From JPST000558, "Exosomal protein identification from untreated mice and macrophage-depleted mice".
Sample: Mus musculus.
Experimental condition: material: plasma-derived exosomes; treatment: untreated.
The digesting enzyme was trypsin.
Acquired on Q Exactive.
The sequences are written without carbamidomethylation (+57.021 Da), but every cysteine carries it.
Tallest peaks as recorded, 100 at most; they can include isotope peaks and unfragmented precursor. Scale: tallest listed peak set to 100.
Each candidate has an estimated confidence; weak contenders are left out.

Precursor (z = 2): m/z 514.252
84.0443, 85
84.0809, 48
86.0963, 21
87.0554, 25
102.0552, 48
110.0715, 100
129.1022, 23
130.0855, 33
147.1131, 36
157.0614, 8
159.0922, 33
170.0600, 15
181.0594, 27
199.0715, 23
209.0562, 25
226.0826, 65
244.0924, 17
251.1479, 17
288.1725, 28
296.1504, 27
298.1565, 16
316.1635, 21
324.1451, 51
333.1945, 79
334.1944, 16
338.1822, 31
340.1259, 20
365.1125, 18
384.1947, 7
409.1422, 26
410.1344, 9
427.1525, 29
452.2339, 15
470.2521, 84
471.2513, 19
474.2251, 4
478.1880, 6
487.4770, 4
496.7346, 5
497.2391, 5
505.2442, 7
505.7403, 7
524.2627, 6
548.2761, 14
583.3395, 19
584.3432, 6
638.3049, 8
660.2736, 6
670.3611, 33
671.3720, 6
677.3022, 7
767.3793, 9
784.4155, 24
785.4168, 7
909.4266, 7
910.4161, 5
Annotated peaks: y1 +K 147.11 | y2 +W 333.19 | y3 +H 470.25 | y4 +I 583.34 | y5 +S 670.36 | y6 +N 784.42 | b2 +EN 244.09 | y1-H2O 129.10 | y1-NH3 130.09 | y2-NH3 316.16 | y6-NH3 767.38 | y6-NH3++ 384.19 | b2-H2O 226.08 | b3-H2O 340.13 | b4-H2O 427.15 | b6-H2O 677.30 | a1 102.06 | p-H2O++ 505.24 | internal HW-CO 296.15 | internal HW 324.15 | internal SIH 338.18 | internal SIHW 524.26 | E-H2O immonium 84.04 | K-NH3 immonium 84.08 | L/I immonium 86.10 | N immonium 87.06 | H immonium 110.07 | W immonium 159.09 | y2 M+1 334.19 | y3 M+1 471.25 | y4 M+1 584.34 | y6 M+1 785.42
Proposed sequence: ENNSIHWK
Est. probability: 0.99
PTMs: none
Molecular formula: C45H66N14O14
Backbone bonds with an ion: 6 of 7
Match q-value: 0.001